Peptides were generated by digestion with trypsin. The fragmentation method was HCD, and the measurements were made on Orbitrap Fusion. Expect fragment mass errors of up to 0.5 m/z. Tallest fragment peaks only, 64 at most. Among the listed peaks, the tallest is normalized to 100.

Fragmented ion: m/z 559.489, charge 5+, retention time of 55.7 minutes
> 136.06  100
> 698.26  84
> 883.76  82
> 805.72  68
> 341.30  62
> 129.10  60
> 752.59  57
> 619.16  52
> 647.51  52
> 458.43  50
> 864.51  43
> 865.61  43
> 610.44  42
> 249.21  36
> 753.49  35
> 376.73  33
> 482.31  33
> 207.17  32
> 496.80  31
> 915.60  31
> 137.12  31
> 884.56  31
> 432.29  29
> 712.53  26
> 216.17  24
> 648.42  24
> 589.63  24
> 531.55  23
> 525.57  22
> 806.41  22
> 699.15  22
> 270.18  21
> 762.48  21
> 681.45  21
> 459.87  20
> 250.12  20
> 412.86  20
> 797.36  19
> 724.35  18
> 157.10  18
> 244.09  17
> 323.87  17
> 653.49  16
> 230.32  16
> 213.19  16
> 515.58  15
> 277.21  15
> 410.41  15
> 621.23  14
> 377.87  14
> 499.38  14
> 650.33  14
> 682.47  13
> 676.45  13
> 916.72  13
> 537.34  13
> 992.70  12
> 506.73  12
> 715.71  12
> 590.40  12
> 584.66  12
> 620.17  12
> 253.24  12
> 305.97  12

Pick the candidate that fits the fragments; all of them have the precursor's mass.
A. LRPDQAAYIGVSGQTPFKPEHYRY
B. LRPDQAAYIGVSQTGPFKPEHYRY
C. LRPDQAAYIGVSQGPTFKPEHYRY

LRPDQAAYIGVSQTGPFKPEHYRY, choice B. Count of matched b and y ions: 23 for A, 25 for B and 23 for C.

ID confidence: very high, 99%
Assignments:
864.51: y6
992.70: y7 +K
496.80: y7(2+)
647.51: y10(2+) +GPF
805.72: y13(2+) +SQT
883.76: y15(2+) +GV
270.18: b2 +LR
482.31: b4 +PD
610.44: b5 +Q
305.97: b5(2+)
681.45: b6 +A
341.30: b6(2+)
752.59: b7 +A
376.73: b7(2+)
915.60: b8 +Y
458.43: b8(2+)
253.24: b2-NH3
653.49: a6
136.06: imm(Y)
753.49: b7 iso1
916.72: b8 iso1